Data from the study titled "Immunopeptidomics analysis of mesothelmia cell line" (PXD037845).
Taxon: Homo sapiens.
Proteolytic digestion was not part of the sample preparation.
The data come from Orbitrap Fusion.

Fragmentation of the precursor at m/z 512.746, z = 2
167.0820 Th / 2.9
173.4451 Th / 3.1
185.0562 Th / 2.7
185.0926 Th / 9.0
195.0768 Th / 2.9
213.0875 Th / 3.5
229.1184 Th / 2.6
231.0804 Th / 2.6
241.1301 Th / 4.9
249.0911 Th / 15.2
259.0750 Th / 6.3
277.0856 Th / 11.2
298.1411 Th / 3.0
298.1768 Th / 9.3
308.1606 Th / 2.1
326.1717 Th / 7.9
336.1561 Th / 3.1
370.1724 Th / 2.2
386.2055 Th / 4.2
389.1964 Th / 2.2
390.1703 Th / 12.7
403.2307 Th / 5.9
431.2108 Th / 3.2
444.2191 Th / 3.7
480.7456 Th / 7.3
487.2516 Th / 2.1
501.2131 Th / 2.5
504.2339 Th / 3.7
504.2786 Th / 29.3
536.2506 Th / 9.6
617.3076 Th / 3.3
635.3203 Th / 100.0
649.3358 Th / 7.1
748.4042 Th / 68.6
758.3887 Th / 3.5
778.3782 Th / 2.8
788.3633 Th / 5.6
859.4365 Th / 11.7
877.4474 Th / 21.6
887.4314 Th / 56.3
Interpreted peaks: y3 +REV (403.2307), y4 +T (504.2786), y5 +M (635.3203), y6 +I (748.4042), y7 +E (877.4474), b2 +M(+15.99)E (277.0856), b3 +I (390.1703), y2-H2O (229.1184), y3-NH3 (386.2055), y4-NH3 (487.2516), y5-H2O (617.3076), y7-H2O (859.4365), b2-CH4SO (213.0875), b2-H2O (259.0750), b3-CH4SO (326.1717), a2 (249.0911), p-CH4SO 2+ (480.7456), p-NH3 2+ (504.2339), int. MTR (389.1964)
Candidate: M(+15.99)EIMTREV, probability 0.99
PTMs: oxidation on M1 | Chemical formula: C41H73N11O15S2 | Bond coverage: 5 of 7 | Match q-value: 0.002 | Precursor neutral mass: 1023.477 Da | Order not fixed by the main ion series: R6-V8